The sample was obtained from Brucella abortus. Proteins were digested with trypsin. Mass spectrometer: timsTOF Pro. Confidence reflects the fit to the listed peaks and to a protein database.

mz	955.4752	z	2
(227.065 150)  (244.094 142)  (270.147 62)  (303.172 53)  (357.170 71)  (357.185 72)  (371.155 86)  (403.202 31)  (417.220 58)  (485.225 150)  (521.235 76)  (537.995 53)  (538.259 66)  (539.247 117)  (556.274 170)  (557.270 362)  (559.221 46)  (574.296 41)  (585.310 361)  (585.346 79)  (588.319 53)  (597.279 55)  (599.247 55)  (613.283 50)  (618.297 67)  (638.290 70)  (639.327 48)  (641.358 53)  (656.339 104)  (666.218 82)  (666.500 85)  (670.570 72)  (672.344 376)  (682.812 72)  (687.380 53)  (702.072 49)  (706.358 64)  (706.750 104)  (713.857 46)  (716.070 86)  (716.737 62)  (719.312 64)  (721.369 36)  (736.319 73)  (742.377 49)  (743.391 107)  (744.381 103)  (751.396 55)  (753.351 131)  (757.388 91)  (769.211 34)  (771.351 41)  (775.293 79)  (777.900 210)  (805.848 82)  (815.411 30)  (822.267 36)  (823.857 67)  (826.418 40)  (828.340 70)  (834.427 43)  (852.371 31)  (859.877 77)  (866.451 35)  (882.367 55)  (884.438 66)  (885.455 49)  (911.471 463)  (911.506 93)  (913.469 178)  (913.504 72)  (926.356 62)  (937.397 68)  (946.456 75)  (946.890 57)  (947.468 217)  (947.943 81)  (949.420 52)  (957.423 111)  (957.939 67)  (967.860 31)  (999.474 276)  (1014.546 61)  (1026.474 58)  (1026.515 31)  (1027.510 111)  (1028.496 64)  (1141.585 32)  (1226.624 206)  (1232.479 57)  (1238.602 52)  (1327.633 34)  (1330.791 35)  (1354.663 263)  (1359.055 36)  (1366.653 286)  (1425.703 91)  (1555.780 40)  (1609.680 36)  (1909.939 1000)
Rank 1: DQLQAGASLDPAASPANQR
Conf.: 0.99
Alternatives: none
Mods: none | Elemental formula: C78H128N26O30 | Precursor mass error: +3.6 ppm | Backbone bonds with an ion: 14 of 18 | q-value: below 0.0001 | Protein: Hypothetical membrane protein (BruAb1_1547, Q57BW0) | Position in protein: 798-816 | Organism: Brucella abortus | Observed mass: 1908.936 Da
Peak annotations: {"y2": 303.172, "y3": 417.220, "y5": 585.310, "y6": 672.344, "y7": 743.391, "y9": 911.471, "y10": 1026.515, "y12": 1226.624, "y14": 1354.663, "y15": 1425.703, "b2": 244.094, "b3": 357.170, "b5": 556.274, "b6": 613.283, "b8": 771.351, "b9": 884.438, "b10": 999.474, "b13": 1238.602, "b2-NH3": 227.065, "b5-H2O": 538.259, "b5-NH3": 539.247, "b8-H2O": 753.351, "b9-H2O": 866.451, "precursor-H2O++": 946.456, "precursor": 1909.939}